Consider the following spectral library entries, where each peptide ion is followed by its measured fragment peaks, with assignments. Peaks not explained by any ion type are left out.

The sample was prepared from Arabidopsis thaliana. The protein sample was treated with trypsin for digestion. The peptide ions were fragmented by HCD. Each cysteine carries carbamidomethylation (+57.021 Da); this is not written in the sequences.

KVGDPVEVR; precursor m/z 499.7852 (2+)
101.107; I=43 a1
102.055; I=19 Imm-E
169.134; I=20 int. PV-CO
175.119; I=120 y1
197.128; I=17 int. PV
200.176; I=26 a2
210.159; I=30 b2-H2O
211.144; I=25 b2-NH3
228.170; I=32 b2
240.135; I=25 b5-H2O++
257.160; I=25 y2-NH3
274.187; I=161 y2
326.171; I=50 int. PVE
383.194; I=25 b4-NH3
400.219; I=65 b4
425.241; I=16 int. PVEV
491.275; I=23 prec-NH3++
581.339; I=15 y5-H2O
582.325; I=41 y5-NH3
599.351; I=1000 y5
771.399; I=303 y7
870.467; I=201 y8
Probability: 0.99

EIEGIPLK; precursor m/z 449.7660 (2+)
102.055; I=224 a1
129.102; I=171 y1-H2O
130.086; I=122 y1-NH3
143.118; I=41 int. GI-CO
147.113; I=368 y1
169.061; I=30 int. EG-H2O
171.113; I=13 int. GI
183.149; I=296 int. IP-CO
187.071; I=100 int. EG
211.144; I=220 int. IP
215.139; I=412 a2
225.123; I=93 b2-H2O
242.187; I=27 y2-H2O
243.135; I=33 b2
260.197; I=199 y2
268.166; I=24 int. GIP
300.155; I=22 int. IEG
339.239; I=35 y3-H2O
354.167; I=56 b3-H2O
357.249; I=1000 y3
397.207; I=20 int. EGIP
411.186; I=31 b4-H2O
470.332; I=27 y4
527.353; I=82 y5
638.383; I=84 y6-H2O
656.396; I=135 y6
Probability: 0.99